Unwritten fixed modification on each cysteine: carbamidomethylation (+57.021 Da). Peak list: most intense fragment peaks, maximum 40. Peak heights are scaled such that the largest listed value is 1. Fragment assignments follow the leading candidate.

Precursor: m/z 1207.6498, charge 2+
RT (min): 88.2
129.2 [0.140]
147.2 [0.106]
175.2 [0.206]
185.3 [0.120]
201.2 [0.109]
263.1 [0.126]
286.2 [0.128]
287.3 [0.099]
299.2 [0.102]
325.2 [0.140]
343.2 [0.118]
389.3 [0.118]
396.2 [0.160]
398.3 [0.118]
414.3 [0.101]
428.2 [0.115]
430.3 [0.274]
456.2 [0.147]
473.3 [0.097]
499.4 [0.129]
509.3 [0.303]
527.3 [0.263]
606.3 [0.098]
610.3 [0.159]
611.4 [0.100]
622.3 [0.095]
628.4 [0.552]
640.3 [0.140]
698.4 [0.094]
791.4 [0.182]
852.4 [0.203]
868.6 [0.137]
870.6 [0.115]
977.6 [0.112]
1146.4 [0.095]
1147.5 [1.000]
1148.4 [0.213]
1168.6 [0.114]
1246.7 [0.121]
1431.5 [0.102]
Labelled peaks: y(1) +R (175.2), y(4) +PAS (430.3), y(6) +PT (628.4), y(7) +Y (791.4), y(11) (1147.5), y(12) +V (1246.7), y(14) +NA (1431.5), b(2) +AG (129.2), b(4) +IT (343.2), b(5) +L (456.2), b(6) +A (527.3), b(7) +L (640.3), b(9) +TE (870.6), b(12) +LNA (1168.6), y(6)-H2O (610.3), b(4)-H2O (325.2), b(6)-H2O (509.3), b(7)-H2O (622.3), b(9)-H2O (852.4), a(5) (428.2), a(6) (499.4), y(11) iso1 (1148.4)
Peptide call: AGITLALTELNAVPTSAYPTPASR - high, 99%
Modifications: none
Precursor mass error: -0.1 ppm
Backbone bonds with an ion: 13 of 23
Observed mass: 2413.285 Da

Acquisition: organism=Salmonella phage SPN3US. Sample details: material: cells; medium: M9CA medium with glucose. enzyme=trypsin. Note that the instrument was Orbitrap Fusion Lumos. Expect fragment mass errors of up to 0.5 m/z.